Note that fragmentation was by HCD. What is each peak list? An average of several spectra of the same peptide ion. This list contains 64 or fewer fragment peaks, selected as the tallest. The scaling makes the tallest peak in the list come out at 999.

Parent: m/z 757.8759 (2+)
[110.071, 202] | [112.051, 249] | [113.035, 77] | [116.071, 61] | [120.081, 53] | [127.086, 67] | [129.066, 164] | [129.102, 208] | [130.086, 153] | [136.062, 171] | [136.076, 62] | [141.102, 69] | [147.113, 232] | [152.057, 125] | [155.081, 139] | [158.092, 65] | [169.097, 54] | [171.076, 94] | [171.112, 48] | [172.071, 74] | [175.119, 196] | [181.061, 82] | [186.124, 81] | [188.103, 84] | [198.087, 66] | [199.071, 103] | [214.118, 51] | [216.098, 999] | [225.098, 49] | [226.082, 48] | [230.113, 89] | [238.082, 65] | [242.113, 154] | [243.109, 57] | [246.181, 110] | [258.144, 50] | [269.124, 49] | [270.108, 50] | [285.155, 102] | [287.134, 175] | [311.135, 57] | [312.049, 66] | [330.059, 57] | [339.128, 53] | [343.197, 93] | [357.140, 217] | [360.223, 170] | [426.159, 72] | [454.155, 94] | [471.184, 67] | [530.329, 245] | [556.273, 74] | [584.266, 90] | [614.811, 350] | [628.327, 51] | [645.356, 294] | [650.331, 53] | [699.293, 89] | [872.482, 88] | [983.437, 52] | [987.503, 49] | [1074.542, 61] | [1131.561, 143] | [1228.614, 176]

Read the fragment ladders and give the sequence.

The neutral mass is 1513.737 Da for the 2+ precursor at m/z 757.8759.

Series: y; read from: C-terminus; start: water plus a proton (19.018):
y1 147.113: +128.095 = K
y2 246.181: +99.068 = V
y3 360.223: +114.042 = N
y5 530.329: +170.106 = a gap that could be A + V, or G + L/I
y6 645.356: +115.027 = a mass that would fit D
y8 872.482: +227.126 = a gap that could be A + R, or L/I + N, or Q + V
y9 987.503: +115.021 = D
y10 1074.542: +87.039 = S
y11 1131.561: +57.019 = G
y12 1228.614: +97.053 = P
Mass difference, last y ion to MH+: 286.13 = a gap that this step does not resolve

b series (read from the N-terminus; start 1.007, a proton):
b2 216.098: +215.091 = a gap that could be N + T, or Q + S
b3 287.134: +71.036 = A

What the steps support is <215.091>APGSD<227.126><115.027><170.106>NVK; they leave the rest open.

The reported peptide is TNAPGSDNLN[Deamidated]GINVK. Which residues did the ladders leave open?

215.091: TN, 215.091 by calculation
227.126: NL, 227.127 by calculation
115.027: N[Deamidated], 115.027 by calculation
170.106: GI, 170.106 by calculation
The whole peptide comes to 1513.737 Da, against 1513.737 measured.

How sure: confident, 99%
Fragment ions:
  127.086 internal PG-CO
  129.102 y1-H2O
  130.086 y1-NH3
  141.102 internal AP-CO
  147.113 y1
  155.081 internal PG
  169.097 internal AP
  171.112 internal GI
  186.124 internal NV-CO
  188.103 a2
  198.087 b2-H2O
  199.071 b2-NH3
  214.118 internal NV
  216.098 b2
  242.113 internal PGS
  246.181 y2
  269.124 b3-H2O
  270.108 b3-NH3
  285.155 internal GIN
  287.134 b3
  343.197 y3-NH3
  357.140 internal PGSD
  360.223 y3
  471.184 internal PGSDN
  530.329 y5
  584.266 internal PGSDNL
  614.811 y12²⁺
  628.327 y6-NH3
  645.356 y6
  650.331 y13²⁺
  872.482 y8
  987.503 y9
  1074.542 y10
  1131.561 y11
  1228.614 y12